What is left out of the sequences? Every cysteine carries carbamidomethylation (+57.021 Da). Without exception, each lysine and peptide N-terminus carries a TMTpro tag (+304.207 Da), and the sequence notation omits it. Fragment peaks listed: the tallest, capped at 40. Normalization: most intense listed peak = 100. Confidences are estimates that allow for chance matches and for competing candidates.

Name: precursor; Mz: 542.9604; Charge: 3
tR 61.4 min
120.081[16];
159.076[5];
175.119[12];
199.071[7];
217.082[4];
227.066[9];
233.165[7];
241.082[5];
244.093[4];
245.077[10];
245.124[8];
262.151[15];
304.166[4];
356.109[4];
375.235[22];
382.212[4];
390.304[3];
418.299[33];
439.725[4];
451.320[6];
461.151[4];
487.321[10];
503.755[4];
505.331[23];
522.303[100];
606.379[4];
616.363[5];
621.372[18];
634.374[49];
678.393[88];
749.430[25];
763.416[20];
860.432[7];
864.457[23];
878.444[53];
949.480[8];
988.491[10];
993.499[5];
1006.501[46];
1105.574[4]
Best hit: LSEEDAGVFISR 0.99
PTMs: only the fixed ones
Calculated mass: 1625.8585 Da
Mass error: +0.5 ppm
Intensity explained: 94%
Bond coverage: 11 of 11
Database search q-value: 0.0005
Protein match: Nitric oxide synthase 1 (Nos1, Q9Z0J4)
Protein positions: 1372-1383
Organism: Mus musculus
Observed mass: 1625.859 Da
Order not shown by the fragments: none
Ion assignments: 175.119 y1; 262.151 y2; 375.235 y3; 522.303 y4; 621.372 y5; 678.393 y6; 749.430 y7; 864.457 y8; 993.499 y9; 418.299 b1; 505.331 b2; 634.374 b3; 763.416 b4; 878.444 b5; 949.480 b6; 1006.501 b7; 1105.574 b8; 245.124 y2-NH3; 487.321 b2-H2O; 616.363 b3-H2O; 860.432 b5-H2O; 988.491 b7-H2O; 390.304 a1; 606.379 a3; 199.071 internal-SE-H2O; 217.082 internal-SE; 227.066 internal-ED-H2O; 244.093 internal-DAG; 245.077 internal-ED; 304.166 internal-GVF; 461.151 internal-SEED; 120.081 F immonium

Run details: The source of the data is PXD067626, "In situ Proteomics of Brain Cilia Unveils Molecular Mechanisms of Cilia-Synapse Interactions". organism=Mus musculus. The peptides come from proteins digested with trypsin. Fragmentation by HCD.